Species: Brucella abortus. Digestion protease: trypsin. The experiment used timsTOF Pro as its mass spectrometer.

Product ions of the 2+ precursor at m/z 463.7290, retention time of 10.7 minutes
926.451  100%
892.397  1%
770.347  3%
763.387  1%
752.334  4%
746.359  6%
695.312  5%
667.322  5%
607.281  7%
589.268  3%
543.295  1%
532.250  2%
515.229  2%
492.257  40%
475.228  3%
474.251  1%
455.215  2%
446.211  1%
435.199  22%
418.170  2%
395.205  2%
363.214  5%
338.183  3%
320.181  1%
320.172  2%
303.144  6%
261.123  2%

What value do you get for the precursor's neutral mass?
925.443 Da, found by subtracting 1.00728 from the m/z and multiplying the difference by 2.

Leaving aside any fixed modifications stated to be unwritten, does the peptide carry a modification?
No modifications to list.

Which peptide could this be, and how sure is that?
YRDPYGR
Certainty: 99%
Other contenders: none close

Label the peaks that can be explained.
261.123 -> int(PY); 303.144 -> b2-NH3; 320.172 -> b2; 395.205 -> y3; 418.170 -> b3-NH3; 435.199 -> b3; 455.215 -> precursor-NH3^2+; 475.228 -> y4-NH3; 492.257 -> y4; 515.229 -> b4-NH3; 532.250 -> b4; 589.268 -> y5-H2O; 607.281 -> y5; 667.322 -> a5; 695.312 -> b5; 746.359 -> y6-NH3; 752.334 -> b6; 763.387 -> y6; 926.451 -> precursor

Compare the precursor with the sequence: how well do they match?
Theory gives m/z 463.7276; the error is then +3.1 ppm.